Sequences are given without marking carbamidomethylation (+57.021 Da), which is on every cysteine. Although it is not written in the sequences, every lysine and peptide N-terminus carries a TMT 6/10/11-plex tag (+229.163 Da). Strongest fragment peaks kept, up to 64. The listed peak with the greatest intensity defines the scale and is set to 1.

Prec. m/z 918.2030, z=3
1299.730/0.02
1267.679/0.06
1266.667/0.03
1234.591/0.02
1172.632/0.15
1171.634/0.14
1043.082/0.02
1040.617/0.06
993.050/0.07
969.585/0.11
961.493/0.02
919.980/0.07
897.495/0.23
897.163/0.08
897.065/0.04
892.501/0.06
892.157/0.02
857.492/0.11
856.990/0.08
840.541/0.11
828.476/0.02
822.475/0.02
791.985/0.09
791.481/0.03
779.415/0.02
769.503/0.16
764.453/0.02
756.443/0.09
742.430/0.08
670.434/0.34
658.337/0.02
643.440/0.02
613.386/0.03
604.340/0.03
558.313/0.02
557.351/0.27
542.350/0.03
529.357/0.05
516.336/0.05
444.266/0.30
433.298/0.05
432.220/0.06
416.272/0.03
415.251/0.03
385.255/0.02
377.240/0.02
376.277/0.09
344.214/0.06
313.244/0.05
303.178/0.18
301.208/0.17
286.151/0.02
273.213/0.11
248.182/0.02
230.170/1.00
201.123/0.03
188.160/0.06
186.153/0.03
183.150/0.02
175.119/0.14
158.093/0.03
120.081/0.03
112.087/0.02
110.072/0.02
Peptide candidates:
1) AE(me)LLVAEAPSKPITVTVEEQR (90%)
Modifications: methylation on E2
Chemical formula: C117[13C]8H212N28[15N]2O38
Calculated mass: 2751.5788 Da
Error: +3.0 ppm
Share of listed intensity explained: 70%
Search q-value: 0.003
Source protein: Basement membrane-specific heparan sulfate proteoglycan core protein (Hspg2, E9PZ16)
Location: 1758-1778
Taxon: Mus musculus
Observed mass: 2751.587 Da
Stretches of unproven order: P9-K11, P12-I13, T14-E18
Ion assignments:
1299.730/0.02 (n/a)
1267.679/0.06 (n/a)
1266.667/0.03 (n/a)
1234.591/0.02 (n/a)
1172.632/0.15 (y10 M+1)
1171.634/0.14 (y10)
1043.082/0.02 (n/a)
1040.617/0.06 (b8)
993.050/0.07 (n/a)
969.585/0.11 (b7)
961.493/0.02 (y8)
919.980/0.07 (n/a)
897.495/0.23 (n/a)
897.163/0.08 (n/a)
897.065/0.04 (n/a)
892.501/0.06 (n/a)
892.157/0.02 (n/a)
857.492/0.11 (y13++ M+1)
856.990/0.08 (y13++)
840.541/0.11 (b6)
828.476/0.02 (n/a)
822.475/0.02 (n/a)
791.985/0.09 (n/a)
791.481/0.03 (b11++)
779.415/0.02 (n/a)
769.503/0.16 (b5)
764.453/0.02 (n/a)
756.443/0.09 (y11-NH3++)
742.430/0.08 (n/a)
670.434/0.34 (b4)
658.337/0.02 (n/a)
643.440/0.02 (n/a)
613.386/0.03 (internal APSK)
604.340/0.03 (n/a)
558.313/0.02 (n/a)
557.351/0.27 (b3)
542.350/0.03 (internal PSK)
529.357/0.05 (a3)
516.336/0.05 (n/a)
444.266/0.30 (b2)
433.298/0.05 (n/a)
432.220/0.06 (y3)
416.272/0.03 (a2)
415.251/0.03 (n/a)
385.255/0.02 (n/a)
377.240/0.02 (n/a)
376.277/0.09 (n/a)
344.214/0.06 (n/a)
313.244/0.05 (n/a)
303.178/0.18 (y2)
301.208/0.17 (b1)
286.151/0.02 (y2-NH3)
273.213/0.11 (a1)
248.182/0.02 (n/a)
230.170/1.00 (whole tag)
201.123/0.03 (internal TV)
188.160/0.06 (n/a)
186.153/0.03 (n/a)
183.150/0.02 (n/a)
175.119/0.14 (y1)
158.093/0.03 (y1-NH3)
120.081/0.03 (n/a)
112.087/0.02 (imm. R-NH3)
110.072/0.02 (n/a)

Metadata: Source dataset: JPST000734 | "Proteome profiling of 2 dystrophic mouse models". Derived from Mus musculus. The sample: strain: C57BL/6 background; material: tibialis anterior muscle; health: mixed: healthy and Duchenne muscular dystrophy models; time: 16 weeks of age; multiplexed genotypes: wild type, mdx, mdx52 (3 mice each); fraction: IEF fraction 69. Proteolysis: trypsin. MS2 spectra: HCD, acquired on Q Exactive.